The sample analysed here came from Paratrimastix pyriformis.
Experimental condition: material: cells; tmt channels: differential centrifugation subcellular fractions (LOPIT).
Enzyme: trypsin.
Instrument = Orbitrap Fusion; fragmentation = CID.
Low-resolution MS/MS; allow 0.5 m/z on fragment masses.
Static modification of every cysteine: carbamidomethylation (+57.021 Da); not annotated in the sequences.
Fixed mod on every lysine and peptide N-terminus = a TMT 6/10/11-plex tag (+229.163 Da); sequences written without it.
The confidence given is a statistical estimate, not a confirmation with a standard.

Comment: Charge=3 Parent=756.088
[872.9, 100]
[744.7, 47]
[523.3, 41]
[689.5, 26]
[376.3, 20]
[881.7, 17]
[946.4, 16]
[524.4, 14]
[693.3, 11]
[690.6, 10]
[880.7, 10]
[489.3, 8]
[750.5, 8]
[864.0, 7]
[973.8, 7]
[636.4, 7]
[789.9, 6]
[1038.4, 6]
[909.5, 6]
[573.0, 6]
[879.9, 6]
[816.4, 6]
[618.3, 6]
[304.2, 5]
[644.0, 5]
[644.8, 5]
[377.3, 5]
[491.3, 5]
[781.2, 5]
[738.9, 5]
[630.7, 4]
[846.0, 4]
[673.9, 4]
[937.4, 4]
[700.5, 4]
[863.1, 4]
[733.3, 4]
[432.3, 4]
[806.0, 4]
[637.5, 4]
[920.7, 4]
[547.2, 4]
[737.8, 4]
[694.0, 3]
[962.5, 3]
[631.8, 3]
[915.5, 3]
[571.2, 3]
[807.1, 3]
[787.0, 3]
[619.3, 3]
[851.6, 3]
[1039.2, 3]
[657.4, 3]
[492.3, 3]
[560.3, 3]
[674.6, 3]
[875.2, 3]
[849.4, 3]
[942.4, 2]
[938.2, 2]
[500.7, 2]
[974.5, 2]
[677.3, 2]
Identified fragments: y1 +K (376.3), y2 +F (523.3), y3 +L (636.4), y6 +GLN (920.7), b3 +GFI (547.2), b5 +AA (689.5), b7 +PE (915.5), b15 2+ (872.9), b16 2+ +F (946.4), b12-H2O 2+ (693.3), y1 iso1 (377.3), y2 iso1 (524.4), y3 iso1 (637.5), b5 iso1 (690.6)
Peptide call: GFIAAPEQTDSGLNLFK
Confidence: near certain, 99%
Lower-ranked matches: n/a
PTMs: only the fixed ones
Elemental formula: C98[13C]8H166N22[15N]2O30
Monoisotopic mass: 2265.2411 Da
Share of listed intensity explained: 49%
Bonds covered: 7 of 16
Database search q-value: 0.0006
From protein: SUMO-conjugating enzyme UBC9-B (PAPYR_1927, A0ABQ8USH7)
Measured neutral mass: 2265.242 Da
Stretches of unproven order: G1-I3, P6-E7, Q8-S11, G12-N14